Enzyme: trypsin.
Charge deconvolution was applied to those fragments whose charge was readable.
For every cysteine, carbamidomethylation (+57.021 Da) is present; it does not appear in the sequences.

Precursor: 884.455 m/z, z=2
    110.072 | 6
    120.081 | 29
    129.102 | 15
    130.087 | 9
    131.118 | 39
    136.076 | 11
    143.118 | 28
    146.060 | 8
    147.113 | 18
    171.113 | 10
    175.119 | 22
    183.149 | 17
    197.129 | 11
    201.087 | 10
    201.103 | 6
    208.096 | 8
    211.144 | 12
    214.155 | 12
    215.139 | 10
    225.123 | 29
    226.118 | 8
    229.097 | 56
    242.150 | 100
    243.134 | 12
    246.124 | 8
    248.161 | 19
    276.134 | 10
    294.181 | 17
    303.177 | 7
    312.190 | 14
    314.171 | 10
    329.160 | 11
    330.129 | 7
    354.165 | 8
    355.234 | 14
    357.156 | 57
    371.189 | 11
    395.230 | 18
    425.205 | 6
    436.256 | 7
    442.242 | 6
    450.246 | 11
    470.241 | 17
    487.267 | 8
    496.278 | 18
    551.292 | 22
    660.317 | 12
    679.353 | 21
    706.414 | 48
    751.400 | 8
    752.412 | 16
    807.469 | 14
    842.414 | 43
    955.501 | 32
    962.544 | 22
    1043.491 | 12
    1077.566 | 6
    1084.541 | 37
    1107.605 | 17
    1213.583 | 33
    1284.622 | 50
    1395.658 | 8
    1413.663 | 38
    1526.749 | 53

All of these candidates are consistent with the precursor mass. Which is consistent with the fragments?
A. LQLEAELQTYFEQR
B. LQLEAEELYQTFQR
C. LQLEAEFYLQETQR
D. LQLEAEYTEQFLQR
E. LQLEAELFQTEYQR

Final answer: B, LQLEAEELYQTFQR. Matched b and y fragment ions: 9 for A, 14 for B, 9 for C, 9 for D and 9 for E.

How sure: 0.90
Fragment annotation: y1 (175.119); y2 (303.177); y3 (450.246); y4 (551.292); y5 (679.353); y6 (842.414); y7 (955.501); y8 (1084.541); y9 (1213.583); y10 (1284.622); y11 (1413.663); y12 (1526.749); b2 (242.150); b3 (355.234); y11-H2O (1395.658); b2-NH3 (225.123); a2 (214.155); internal-EA (201.087); internal-LE-CO (215.139); internal-LE (243.134); internal-FQ (276.134); internal-LEA (314.171); internal-EAE (330.129); internal-QLE (371.189); imm F (120.081); imm Y (136.076)